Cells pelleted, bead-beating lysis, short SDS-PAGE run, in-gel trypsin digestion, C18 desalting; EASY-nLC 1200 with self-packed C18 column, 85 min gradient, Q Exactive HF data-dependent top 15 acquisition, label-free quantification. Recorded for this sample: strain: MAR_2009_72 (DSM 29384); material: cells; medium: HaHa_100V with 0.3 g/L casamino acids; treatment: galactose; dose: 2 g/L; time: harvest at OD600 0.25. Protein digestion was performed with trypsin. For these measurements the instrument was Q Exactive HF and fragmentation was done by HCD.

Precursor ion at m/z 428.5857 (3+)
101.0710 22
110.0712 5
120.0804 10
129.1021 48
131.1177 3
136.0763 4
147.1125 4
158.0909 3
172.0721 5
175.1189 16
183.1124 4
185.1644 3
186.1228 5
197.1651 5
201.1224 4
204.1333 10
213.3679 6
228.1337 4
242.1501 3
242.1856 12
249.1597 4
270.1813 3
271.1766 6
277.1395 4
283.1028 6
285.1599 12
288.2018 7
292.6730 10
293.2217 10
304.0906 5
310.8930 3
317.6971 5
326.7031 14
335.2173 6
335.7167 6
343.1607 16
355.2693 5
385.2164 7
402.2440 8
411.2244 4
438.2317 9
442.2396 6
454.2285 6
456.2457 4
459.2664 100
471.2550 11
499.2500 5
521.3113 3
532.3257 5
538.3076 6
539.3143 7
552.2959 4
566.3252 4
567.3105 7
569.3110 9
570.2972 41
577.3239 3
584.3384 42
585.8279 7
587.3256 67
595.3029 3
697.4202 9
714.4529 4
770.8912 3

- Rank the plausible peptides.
  IKLNDLQGNLR, 99%

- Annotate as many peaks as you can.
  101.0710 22 immonium Q
110.0712 5 n/a
120.0804 10 n/a
129.1021 48 n/a
131.1177 3 n/a
136.0763 4 n/a
147.1125 4 n/a
158.0909 3 y(1)-NH3
172.0721 5 internal-GN
175.1189 16 y(1)
183.1124 4 n/a
185.1644 3 n/a
186.1228 5 n/a
197.1651 5 n/a
201.1224 4 n/a
204.1333 10 n/a
213.3679 6 n/a
228.1337 4 internal-LN
242.1501 3 internal-LQ
242.1856 12 b(2)
249.1597 4 n/a
270.1813 3 n/a
271.1766 6 y(2)-NH3
277.1395 4 n/a
283.1028 6 n/a
285.1599 12 n/a
288.2018 7 y(2)
292.6730 10 b(5)++
293.2217 10 n/a
304.0906 5 n/a
310.8930 3 n/a
317.6971 5 n/a
326.7031 14 n/a
335.2173 6 n/a
335.7167 6 n/a
343.1607 16 internal-LND
355.2693 5 b(3)
385.2164 7 y(3)-NH3
402.2440 8 y(3)
411.2244 4 n/a
438.2317 9 n/a
442.2396 6 y(4)-NH3
454.2285 6 n/a
456.2457 4 internal-LNDL
459.2664 100 y(4)
471.2550 11 internal-KLND
499.2500 5 n/a
521.3113 3 n/a
532.3257 5 n/a
538.3076 6 n/a
539.3143 7 n/a
552.2959 4 n/a
566.3252 4 b(5)-H2O
567.3105 7 b(5)-NH3
569.3110 9 n/a
570.2972 41 y(5)-NH3
577.3239 3 y(10)-NH3++
584.3384 42 b(5)
585.8279 7 y(10)++
587.3256 67 y(5)
595.3029 3 n/a
697.4202 9 b(6)
714.4529 4 n/a
770.8912 3 n/a